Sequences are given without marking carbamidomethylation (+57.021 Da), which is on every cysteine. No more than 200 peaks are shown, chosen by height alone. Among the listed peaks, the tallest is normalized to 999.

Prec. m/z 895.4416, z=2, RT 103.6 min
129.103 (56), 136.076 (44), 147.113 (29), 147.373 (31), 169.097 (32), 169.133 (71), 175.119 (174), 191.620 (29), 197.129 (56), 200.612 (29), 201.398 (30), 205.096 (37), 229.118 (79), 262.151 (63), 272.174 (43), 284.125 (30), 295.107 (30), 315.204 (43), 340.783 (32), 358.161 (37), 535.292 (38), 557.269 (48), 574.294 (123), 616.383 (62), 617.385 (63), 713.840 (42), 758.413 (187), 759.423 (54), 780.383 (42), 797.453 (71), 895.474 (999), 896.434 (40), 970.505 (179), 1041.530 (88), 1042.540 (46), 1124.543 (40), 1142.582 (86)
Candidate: FGEGGSLTAPDALPSAGSR [90%]
Mods: none
Precursor mass error: +2.5 ppm
Intensity explained: 36%
Backbone bonds with an ion: 8 of 18
From protein: EF-hand domain-containing protein (CHLRE_01g051050v5, A8HNF2)
Position in protein: 442-460
Organism: Chlamydomonas reinhardtii
Order taken from the database: F1-G2, E3-L7, P10-D11, A12-L13, P14-G17
Peak identities: y1+ (175.119), y2+ (262.151), y6+ (574.294), y8+ (758.413), y10+ (970.505), y11+ (1041.530), y12+ (1142.582), b2+ (205.096), y6-NH3+ (557.269), internal-AP (169.097), internal-APD (284.125), y8+ isotope (759.423), y11+ isotope (1042.540)

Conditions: The sample under study is from Chlamydomonas reinhardtii. Sample conditions: strain: M32; genotype: wild type; material: isolated cilia. The proteins underwent trypsin digestion. Fragmentation: HCD; instrument: Q Exactive HF.